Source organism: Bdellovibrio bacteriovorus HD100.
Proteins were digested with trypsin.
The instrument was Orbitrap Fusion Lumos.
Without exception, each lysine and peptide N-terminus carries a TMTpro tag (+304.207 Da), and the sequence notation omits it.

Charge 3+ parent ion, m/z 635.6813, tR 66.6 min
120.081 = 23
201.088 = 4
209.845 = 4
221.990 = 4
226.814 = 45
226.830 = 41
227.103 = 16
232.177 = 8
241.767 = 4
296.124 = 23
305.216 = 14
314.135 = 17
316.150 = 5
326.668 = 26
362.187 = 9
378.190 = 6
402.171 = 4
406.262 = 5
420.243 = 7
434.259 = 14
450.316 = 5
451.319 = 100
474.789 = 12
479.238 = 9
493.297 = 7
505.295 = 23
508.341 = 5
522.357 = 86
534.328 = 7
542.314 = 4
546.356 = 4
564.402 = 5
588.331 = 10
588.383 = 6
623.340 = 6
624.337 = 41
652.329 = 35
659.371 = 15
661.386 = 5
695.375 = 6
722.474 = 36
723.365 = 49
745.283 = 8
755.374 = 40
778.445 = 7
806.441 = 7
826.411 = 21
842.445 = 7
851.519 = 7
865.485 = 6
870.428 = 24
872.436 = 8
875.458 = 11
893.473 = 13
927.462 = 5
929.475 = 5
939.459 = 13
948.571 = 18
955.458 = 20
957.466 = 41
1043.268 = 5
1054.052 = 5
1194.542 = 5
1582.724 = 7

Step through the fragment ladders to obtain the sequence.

Precursor m/z 635.6813, charge 3+, neutral mass 1904.022 Da.

With water plus a proton (19.018) as the starting point, the y ladder from the C-terminus reads:
y1 451.319: +432.301 = K(+304.21)
y2 522.357: +71.038 = A
y4 722.474: +200.117 = maybe L/I + S, or T + V; order not shown
y5 851.519: +129.045 = E
y6 948.571: +97.052 = P
Subtract the last y ion from the whole peptide (MH+): 956.46 = a gap, left open

b series, read from the N-terminus, beginning at a proton (1.007):
b1 434.259: +433.252 = E with the terminal +304.21
b2 505.295: +71.036 = A
b3 652.329: +147.034 = M(+15.99)
b4 723.365: +71.036 = A
b5 870.428: +147.063 = F
b6 957.466: +87.038 = S

Result: EAM[Oxidation]AFSPE[200.117]AK, incomplete where a mass is shown.

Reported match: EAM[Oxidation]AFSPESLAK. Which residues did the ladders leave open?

Gap 200.117 -> SL (200.116)
Its calculated mass is 1904.021 Da, and the precursor gives 1904.022.

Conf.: secure, 99%
Fragment ions:
451.319 → y1
522.357 → y2
722.474 → y4
851.519 → y5
948.571 → y6
474.789 → y6^2
434.259 → b1
505.295 → b2
652.329 → b3
723.365 → b4
870.428 → b5
957.466 → b6
588.331 → b3-64
659.371 → b4-64
806.441 → b5-64
893.473 → b6-64
939.459 → b6-18
406.262 → a1
624.337 → a3
695.375 → a4
842.445 → a5
929.475 → a6
227.103 → PE internal
296.124 → SPE-18 internal
314.135 → SPE internal
120.081 → Imm-F
305.216 → intact tag